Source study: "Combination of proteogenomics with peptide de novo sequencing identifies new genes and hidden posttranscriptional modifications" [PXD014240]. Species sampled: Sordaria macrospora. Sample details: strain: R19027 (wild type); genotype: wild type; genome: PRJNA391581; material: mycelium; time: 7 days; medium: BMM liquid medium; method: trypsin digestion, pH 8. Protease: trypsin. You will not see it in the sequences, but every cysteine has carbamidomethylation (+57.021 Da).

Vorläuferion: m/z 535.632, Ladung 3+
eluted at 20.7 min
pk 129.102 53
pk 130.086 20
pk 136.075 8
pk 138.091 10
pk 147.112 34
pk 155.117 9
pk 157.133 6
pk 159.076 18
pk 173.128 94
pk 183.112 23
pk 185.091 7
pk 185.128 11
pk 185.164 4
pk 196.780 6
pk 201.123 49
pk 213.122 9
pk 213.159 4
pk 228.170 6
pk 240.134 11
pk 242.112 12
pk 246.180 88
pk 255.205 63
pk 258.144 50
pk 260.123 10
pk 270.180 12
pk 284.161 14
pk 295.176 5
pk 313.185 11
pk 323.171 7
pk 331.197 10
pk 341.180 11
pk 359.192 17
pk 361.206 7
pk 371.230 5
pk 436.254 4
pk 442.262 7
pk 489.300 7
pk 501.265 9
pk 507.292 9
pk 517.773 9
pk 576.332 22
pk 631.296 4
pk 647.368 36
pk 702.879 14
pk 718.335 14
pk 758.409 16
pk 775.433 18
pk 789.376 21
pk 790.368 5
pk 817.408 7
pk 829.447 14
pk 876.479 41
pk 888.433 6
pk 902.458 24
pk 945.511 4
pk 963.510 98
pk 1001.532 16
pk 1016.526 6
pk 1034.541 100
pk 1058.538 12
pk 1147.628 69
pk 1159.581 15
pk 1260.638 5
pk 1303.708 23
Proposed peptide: VTTGVLASTQASKDVK (prob. 0.99)
Calculated monoisotopic mass: 1603.8781 Da; Bonds covered: 14 of 15; Source protein: ABC transporter domain-containing protein (SMACR_05099, A0A8S8ZWU8); Protein positions: 67-82; Precursor neutral mass: 1603.874 Da
Assignments: y(1) at 147.112 | y(2) at 246.180 | y(3) at 361.206 | y(4) at 489.300 | y(5) at 576.332 | y(6) at 647.368 | y(7) at 775.433 | y(8) at 876.479 | y(9) at 963.510 | y(10) at 1034.541 | y(10)^2 at 517.773 | y(11) at 1147.628 | y(13) at 1303.708 | y(14)^2 at 702.879 | b(2) at 201.123 | b(4) at 359.192 | y(1)-18 at 129.102 | y(1)-17 at 130.086 | y(2)-18 at 228.170 | y(7)-17 at 758.409 | y(10)-18 at 1016.526 | b(2)-18 at 183.112 | b(3)-18 at 284.161 | b(4)-18 at 341.180 | a(2) at 173.128 | a(4) at 331.197 | internal LA-28 at 157.133 | internal TG at 159.076 | internal LA at 185.128 | internal VL-28 at 185.164 | internal VL at 213.159 | internal TGV-18 at 240.134 | internal TTG-18 at 242.112 | internal TGV at 258.144 | internal TTG at 260.123 | internal GVL at 270.180 | internal TGVL at 371.230